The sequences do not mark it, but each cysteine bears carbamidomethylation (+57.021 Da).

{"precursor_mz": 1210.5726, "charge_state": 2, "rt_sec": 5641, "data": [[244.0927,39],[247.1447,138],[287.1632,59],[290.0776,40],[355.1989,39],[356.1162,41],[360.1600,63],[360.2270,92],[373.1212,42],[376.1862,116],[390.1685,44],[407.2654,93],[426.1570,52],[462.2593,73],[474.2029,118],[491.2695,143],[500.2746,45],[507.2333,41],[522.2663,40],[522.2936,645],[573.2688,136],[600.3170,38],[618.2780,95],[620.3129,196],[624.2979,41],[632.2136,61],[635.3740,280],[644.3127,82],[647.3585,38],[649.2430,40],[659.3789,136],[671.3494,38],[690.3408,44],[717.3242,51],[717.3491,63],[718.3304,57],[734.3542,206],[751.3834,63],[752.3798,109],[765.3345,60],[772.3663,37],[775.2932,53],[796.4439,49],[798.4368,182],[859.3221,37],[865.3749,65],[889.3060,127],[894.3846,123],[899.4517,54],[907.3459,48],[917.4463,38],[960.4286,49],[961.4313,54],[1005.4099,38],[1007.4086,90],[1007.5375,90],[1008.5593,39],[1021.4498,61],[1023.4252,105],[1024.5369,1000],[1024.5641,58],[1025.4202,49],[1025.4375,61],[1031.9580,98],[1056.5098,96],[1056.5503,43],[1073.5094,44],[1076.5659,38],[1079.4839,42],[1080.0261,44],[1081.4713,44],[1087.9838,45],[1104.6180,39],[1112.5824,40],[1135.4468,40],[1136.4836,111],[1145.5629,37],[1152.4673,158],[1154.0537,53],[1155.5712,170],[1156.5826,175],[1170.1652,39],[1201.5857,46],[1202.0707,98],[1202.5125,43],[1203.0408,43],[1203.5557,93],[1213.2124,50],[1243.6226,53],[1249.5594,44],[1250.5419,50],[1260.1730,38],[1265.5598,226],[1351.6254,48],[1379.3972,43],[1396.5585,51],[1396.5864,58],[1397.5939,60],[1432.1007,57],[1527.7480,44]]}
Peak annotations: 407.2654 y3 +FIK, 522.2936 y4 +N(deam), 635.3740 y5 +L, 798.4368 y6 +Y, 1024.5369 y8 +PE, 1155.5712 y9 +M, 247.1447 b2 +VF, 360.2270 b3 +I, 491.2695 b4 +M, 620.3129 b5 +E, 734.3542 b6 +N, 894.3846 b7 +C, 1023.4252 b8 +E, 1152.4673 b9 +E, 1265.5598 b10 +L, 1396.5864 b11 +M, 690.3408 y11-H2O(2+), 717.3242 b6-NH3, 1005.4099 b8-H2O, 1135.4468 b9-NH3, 1202.0707 parent-NH3(2+), 244.0927 internal-EN, 376.1862 internal-LN(deam)F, 390.1685 internal-PEY, 618.2780 internal-PEYLN(deam), 1156.5826 y9 isotope, 1397.5939 b11 isotope
Ranking:
1. VFIMENCEELMPEYLN(deam)FIK, probability 0.80

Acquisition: The sample under study is from Adineta vaga. The proteins were cleaved with trypsin. The data come from timsTOF Pro.